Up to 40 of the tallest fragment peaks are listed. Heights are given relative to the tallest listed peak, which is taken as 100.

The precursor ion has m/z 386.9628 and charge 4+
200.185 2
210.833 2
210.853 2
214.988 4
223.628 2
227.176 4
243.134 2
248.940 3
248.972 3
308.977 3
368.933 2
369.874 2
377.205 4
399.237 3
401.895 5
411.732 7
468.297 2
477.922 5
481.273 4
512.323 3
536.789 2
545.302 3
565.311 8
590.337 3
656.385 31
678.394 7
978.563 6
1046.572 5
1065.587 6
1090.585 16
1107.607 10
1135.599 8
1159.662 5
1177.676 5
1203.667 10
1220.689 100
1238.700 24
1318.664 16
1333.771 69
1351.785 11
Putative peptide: LLLERPS[Phospho]PIRDR
How sure: almost certain
Modified residues: phosphorylation on S7
Theoretical neutral mass: 1543.8236 Da
Matched intensity: 63%
Species: Homo sapiens
Measured neutral mass: 1543.822 Da
Explained peaks: 223.628 y3++, 227.176 b2, 243.134 int(LE), 399.237 int(LER), 411.732 y7-H3PO4++, 477.922 y11+++, 512.323 int(LLER), 656.385 y5, 978.563 y8-H3PO4, 1107.607 y9-H3PO4, 1220.689 y10-H3PO4, 1318.664 y10, 1333.771 y11-H3PO4

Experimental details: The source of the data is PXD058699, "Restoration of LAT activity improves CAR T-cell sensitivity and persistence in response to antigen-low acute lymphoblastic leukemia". Species of origin: Homo sapiens. Protease for the digest: trypsin. The peptides were measured on Q Exactive HF-X. Fragment peaks have been charge-reduced to 1+ wherever their charge could be determined.